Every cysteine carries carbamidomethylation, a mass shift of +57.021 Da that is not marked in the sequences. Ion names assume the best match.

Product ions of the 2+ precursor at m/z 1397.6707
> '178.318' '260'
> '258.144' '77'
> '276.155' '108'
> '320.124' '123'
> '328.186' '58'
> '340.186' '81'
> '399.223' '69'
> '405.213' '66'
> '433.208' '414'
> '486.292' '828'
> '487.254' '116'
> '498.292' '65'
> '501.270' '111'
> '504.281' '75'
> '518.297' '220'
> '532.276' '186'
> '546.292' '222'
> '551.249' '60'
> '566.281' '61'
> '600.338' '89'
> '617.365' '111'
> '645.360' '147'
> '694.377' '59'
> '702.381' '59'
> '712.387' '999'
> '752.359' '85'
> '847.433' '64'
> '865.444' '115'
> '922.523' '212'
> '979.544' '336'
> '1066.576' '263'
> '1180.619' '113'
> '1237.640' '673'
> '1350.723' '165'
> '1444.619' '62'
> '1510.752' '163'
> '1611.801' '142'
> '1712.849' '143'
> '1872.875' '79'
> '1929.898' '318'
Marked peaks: 258.14 = y2-H2O, 276.16 = y2, 320.12 = internal GFD, 328.19 = internal DLV, 340.19 = internal LPE, 405.21 = a4, 433.21 = b4, 486.29 = y4, 518.30 = a5, 546.29 = b5, 566.28 = internal PEPIE, 617.37 = a6, 645.36 = b6, 694.38 = y6-H2O, 702.38 = b7, 712.39 = y6, 847.43 = b8-H2O, 865.44 = b8, 922.52 = y8, 979.54 = y9, 1066.58 = y10, 1180.62 = y11, 1237.64 = y12, 1350.72 = y13, 1444.62 = b13, 1510.75 = y14, 1611.80 = y15, 1712.85 = y16, 1872.88 = y17, 1929.90 = y18
First choice: LGFDLVGYGCTTCIGNSGPLPEPIEK
P(correct): 50%
Competing matches: IGFDLVGYGCTTCIGNSGPLPEPIEK (50%)
Measured neutral mass: 2793.327 Da

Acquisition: Recorded for this sample: organism: Homo sapiens; method: Orbitrap Fusion Lumos, trypsin digest, EThcD. The protease used was trypsin. The fragmentation method was HCD.